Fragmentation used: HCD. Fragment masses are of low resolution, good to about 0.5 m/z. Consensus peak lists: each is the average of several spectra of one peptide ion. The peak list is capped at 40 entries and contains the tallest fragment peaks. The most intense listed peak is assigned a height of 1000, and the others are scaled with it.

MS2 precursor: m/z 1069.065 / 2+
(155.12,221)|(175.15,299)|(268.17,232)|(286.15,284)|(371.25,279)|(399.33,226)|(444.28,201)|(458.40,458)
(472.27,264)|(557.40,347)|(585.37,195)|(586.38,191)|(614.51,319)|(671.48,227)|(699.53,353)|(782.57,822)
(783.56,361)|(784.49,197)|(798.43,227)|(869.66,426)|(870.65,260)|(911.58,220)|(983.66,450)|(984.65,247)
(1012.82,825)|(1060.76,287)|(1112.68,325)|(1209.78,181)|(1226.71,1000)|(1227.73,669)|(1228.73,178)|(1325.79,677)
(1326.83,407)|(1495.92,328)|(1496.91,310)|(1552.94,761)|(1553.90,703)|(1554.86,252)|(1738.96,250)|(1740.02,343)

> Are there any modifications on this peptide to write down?
No, none.

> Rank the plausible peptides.
LPGMWGGLVNENSPAGVGLLR - 99%

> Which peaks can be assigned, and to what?
m/z 175.15: y1
m/z 458.40: y4
m/z 557.40: y5
m/z 614.51: y6
m/z 782.57: y8
m/z 869.66: y9
m/z 983.66: y10
m/z 1112.68: y11
m/z 1226.71: y12
m/z 1325.79: y13
m/z 1495.92: y15
m/z 1552.94: y16
m/z 1738.96: y17
m/z 1012.82: y20^2
m/z 268.17: b3
m/z 399.33: b4
m/z 585.37: b5
m/z 699.53: b7
m/z 911.58: b9
m/z 1209.78: y12-NH3
m/z 371.25: a4
m/z 671.48: a7
m/z 783.56: y8+i
m/z 870.65: y9+i
m/z 984.65: y10+i
m/z 1227.73: y12+i
m/z 1326.83: y13+i
m/z 1496.91: y15+i
m/z 1553.90: y16+i

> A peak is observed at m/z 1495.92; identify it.
The peak at m/z 1495.92 comes from y15, that is, the last 15 residues (GLVNENSPAGVGLLR), charge 1+.

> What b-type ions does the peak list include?
b3, b4, b5, b7 and b9.